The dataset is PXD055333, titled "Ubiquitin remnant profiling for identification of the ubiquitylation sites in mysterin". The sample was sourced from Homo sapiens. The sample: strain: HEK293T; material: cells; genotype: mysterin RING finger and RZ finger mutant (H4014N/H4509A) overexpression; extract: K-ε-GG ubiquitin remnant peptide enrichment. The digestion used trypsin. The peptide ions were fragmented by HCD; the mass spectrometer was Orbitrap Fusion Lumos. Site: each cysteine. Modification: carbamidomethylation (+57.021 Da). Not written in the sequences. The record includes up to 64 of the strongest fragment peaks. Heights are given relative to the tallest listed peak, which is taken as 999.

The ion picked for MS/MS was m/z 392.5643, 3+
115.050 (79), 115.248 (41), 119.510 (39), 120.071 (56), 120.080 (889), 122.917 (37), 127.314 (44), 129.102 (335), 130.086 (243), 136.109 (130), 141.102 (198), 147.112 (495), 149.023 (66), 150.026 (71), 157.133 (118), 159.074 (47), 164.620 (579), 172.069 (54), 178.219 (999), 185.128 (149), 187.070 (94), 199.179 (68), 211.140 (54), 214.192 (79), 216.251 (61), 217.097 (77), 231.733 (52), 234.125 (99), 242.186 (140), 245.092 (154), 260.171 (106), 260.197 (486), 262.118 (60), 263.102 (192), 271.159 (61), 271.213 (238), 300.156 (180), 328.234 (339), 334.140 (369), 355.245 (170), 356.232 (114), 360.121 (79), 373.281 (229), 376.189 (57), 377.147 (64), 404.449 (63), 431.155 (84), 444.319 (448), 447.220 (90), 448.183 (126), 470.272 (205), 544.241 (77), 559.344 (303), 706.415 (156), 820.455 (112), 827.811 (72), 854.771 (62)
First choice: K[+114.0429]INFDALLK (confidence 0.99)
Theoretical neutral mass: 1174.6710 Da
Precursor mass error: +0.1 ppm
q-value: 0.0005
From protein: Bax inhibitor 1 (TMBIM6, P55061)
Location: 7-15
Precursor neutral mass: 1174.671 Da
Order not shown by the fragments: K1-I2
Matched peaks: imm(F) = 120.08 | y1-H2O = 129.10 | y1-NH3 = 130.09 | y1 = 147.11 | y2-H2O = 242.19 | y2 = 260.20 | internal DAL = 300.16 | a2 = 328.23 | internal FDA = 334.14 | b2 = 356.23 | y3 = 373.28 | internal NFD = 377.15 | y4 = 444.32 | internal NFDA = 448.18 | b3 = 470.27 | y5 = 559.34 | y6 = 706.42 | y7 = 820.46